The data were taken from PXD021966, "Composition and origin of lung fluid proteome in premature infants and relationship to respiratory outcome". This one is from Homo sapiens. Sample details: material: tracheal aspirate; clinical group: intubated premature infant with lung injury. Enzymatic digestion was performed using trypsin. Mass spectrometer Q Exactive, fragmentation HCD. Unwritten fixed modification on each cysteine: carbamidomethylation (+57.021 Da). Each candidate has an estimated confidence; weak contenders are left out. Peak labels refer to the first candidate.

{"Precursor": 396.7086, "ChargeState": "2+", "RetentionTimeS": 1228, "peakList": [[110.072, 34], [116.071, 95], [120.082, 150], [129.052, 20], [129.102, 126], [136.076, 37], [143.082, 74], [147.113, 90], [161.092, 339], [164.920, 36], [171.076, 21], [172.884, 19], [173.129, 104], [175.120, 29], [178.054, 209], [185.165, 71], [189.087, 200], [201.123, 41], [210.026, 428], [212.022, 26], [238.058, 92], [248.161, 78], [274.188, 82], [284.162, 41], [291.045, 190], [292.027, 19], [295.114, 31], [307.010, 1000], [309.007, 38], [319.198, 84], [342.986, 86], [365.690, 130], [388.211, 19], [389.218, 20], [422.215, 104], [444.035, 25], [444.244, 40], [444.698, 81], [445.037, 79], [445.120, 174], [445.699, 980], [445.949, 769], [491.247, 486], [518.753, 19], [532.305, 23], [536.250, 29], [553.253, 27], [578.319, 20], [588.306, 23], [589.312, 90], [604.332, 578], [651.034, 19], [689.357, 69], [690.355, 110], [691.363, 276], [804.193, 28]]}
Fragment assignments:
147.113,y1+ +K
248.161,y2+ +T
319.198,y3+ +A
491.247,y5+ +GD
604.332,y6+ +L
691.363,y7+ +S
189.087,b2+ +TS
129.102,y1-H2O+
171.076,b2-H2O+
284.162,b3-H2O+
161.092,a2+
Possible sequences:
1. TSLGDATK	very high
Mods: none; Formula: C32H57N9O14; Theoretical neutral mass: 791.4025 Da; Error: +0.2 ppm; Matched intensity: 29%; Bonds covered: 6 of 7; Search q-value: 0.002; Protein: Hemoglobin subunit gamma-1 (HBG1, P69891); Taxon: Homo sapiens; Precursor neutral mass: 791.403 Da; Order not shown by the fragments: G4-D5